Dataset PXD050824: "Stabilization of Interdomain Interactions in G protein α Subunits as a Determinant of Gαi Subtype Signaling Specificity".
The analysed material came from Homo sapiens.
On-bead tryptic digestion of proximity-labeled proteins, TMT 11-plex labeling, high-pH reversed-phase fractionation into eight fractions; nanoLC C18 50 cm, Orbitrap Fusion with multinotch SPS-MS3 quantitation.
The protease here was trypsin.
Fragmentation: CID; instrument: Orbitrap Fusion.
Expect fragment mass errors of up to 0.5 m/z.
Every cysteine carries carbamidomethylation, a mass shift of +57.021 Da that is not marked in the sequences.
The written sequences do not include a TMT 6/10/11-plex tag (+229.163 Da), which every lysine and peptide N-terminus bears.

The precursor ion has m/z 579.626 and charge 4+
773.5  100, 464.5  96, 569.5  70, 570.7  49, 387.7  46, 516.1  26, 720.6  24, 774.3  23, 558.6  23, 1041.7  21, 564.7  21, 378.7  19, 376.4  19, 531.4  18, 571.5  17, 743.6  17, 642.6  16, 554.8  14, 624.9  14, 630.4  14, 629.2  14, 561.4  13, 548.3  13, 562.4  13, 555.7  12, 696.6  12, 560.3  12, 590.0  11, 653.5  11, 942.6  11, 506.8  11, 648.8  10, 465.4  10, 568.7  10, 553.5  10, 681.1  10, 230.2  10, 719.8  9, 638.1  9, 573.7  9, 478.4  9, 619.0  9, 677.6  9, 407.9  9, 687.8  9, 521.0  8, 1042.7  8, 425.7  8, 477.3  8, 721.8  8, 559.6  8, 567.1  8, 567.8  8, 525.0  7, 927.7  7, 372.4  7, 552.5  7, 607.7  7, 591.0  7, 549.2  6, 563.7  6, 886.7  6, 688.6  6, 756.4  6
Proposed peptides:
#1 TVTVLAQVHPIPPKK	secure
Modifications: only the fixed ones
Theoretical neutral mass: 2314.4709 Da
Matched intensity: 30%
Protein: ATPase family AAA domain-containing protein 5 (ATAD5, Q96QE3)
Protein positions: 321-335
Organism: Homo sapiens
Neutral mass: 2314.475 Da
Stretches of unproven order: T1-T3, A6-Q7, P10-I11, P12-K14
Ions assigned:
773.5  100 = none, 464.5  96 = y4++, 569.5  70 = y6++, 570.7  49 = none, 387.7  46 = none, 516.1  26 = none, 720.6  24 = none, 774.3  23 = none, 558.6  23 = none, 1041.7  21 = b8, 564.7  21 = none, 378.7  19 = none, 376.4  19 = y1, 531.4  18 = b3, 571.5  17 = none, 743.6  17 = b5 or b12++, 642.6  16 = none, 554.8  14 = none, 624.9  14 = none, 630.4  14 = b4, 629.2  14 = none, 561.4  13 = none, 548.3  13 = none, 562.4  13 = none, 555.7  12 = none, 696.6  12 = none, 560.3  12 = none, 590.0  11 = b9++, 653.5  11 = none, 942.6  11 = b7, 506.8  11 = none, 648.8  10 = none, 465.4  10 = none, 568.7  10 = none, 553.5  10 = none, 681.1  10 = none, 230.2  10 = none, 719.8  9 = none, 638.1  9 = y7++, 573.7  9 = none, 478.4  9 = none, 619.0  9 = none, 677.6  9 = none, 407.9  9 = none, 687.8  9 = y8++, 521.0  8 = none, 1042.7  8 = b8 M+1, 425.7  8 = none, 477.3  8 = none, 721.8  8 = none, 559.6  8 = none, 567.1  8 = none, 567.8  8 = none, 525.0  7 = none, 927.7  7 = y4, 372.4  7 = b5++, 552.5  7 = none, 607.7  7 = none, 591.0  7 = none, 549.2  6 = none, 563.7  6 = none, 886.7  6 = none, 688.6  6 = none, 756.4  6 = none